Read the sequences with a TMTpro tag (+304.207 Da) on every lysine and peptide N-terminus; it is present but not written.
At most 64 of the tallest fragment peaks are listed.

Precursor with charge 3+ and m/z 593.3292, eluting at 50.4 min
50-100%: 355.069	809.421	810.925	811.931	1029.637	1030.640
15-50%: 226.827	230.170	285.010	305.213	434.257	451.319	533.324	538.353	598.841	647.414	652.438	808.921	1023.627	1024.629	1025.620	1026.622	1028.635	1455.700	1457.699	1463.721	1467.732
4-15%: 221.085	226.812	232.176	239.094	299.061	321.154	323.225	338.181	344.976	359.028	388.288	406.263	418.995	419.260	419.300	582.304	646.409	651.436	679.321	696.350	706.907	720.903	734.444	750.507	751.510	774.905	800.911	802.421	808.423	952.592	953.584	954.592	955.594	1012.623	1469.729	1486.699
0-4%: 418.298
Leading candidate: SEEKNPFYR
Confidence: 0.90
Modifications: only the fixed ones | Calculated mass: 1776.9656 Da | Error: +0.1 ppm | Backbone bonds with an ion: 4 of 8 | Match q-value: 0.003 | Protein match: nitrite reductase (cytochrome; ammonia-forming) (nrfA, Q6MJF3) | Residues: 33-41 | Measured neutral mass: 1776.966 Da | Residues whose order the peaks leave open: S1-K4, P6-F7
Ions assigned:
- b5++, 598.841
- cleaved tag, 305.213
- y4, 582.304
- y2, 338.181
- b8++, 802.421
- b7++, 720.903
- y5-NH3, 679.321
- y5, 696.350
- y2-NH3, 321.154

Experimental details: Organism: Bdellovibrio bacteriovorus HD100. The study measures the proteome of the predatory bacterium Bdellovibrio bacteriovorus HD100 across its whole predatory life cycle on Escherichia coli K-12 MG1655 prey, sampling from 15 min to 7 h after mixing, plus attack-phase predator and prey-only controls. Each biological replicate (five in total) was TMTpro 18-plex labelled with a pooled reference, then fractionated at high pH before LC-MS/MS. The sample: strain: HD100 and K-12 MG1655; material: cell pellet; genotype: wild type; medium: Ca/HEPES buffer. The sample was digested using trypsin. The instrument was Orbitrap Fusion Lumos.